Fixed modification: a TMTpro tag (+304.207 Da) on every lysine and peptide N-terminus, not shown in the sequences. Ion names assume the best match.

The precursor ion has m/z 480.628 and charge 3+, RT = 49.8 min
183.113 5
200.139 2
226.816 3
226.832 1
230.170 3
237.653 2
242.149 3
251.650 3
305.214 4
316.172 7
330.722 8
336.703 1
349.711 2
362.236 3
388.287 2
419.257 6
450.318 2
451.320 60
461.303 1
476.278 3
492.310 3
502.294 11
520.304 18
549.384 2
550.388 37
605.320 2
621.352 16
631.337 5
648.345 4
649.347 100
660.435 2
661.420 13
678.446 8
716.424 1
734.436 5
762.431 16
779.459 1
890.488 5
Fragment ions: [(451.320, "y1 +K"), (550.388, "y2 +V"), (678.446, "y3 +Q"), (362.236, "b1 +G"), (419.257, "b2 +G"), (520.304, "b3 +T"), (649.347, "b4 +E"), (762.431, "b5 +I"), (890.488, "b6 +Q"), (660.435, "y3-H2O"), (661.420, "y3-NH3"), (502.294, "b3-H2O"), (631.337, "b4-H2O"), (492.310, "a3"), (621.352, "a4"), (734.436, "a5"), (242.149, "int IQ"), (305.214, "intact tag")]
Match: GGTEIQVK [almost certain]
Modifications: only the fixed ones
Elemental formula: C51[13C]14H112N12[15N]4O19
Theoretical neutral mass: 1438.8641 Da
Cleavages seen: 7 of 7
From protein: Protein-export membrane protein SecF (secF, Q6MKZ3)
Residues: 49-56
Measured neutral mass: 1438.862 Da

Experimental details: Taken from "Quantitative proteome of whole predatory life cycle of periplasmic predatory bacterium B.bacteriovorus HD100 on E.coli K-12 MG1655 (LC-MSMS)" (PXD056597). Organism of origin: Bdellovibrio bacteriovorus HD100. Sample details: strain: HD100 and K-12 MG1655; material: cell pellet; genotype: wild type; medium: Ca/HEPES buffer. Cleaved with trypsin. MS used: Orbitrap Fusion Lumos.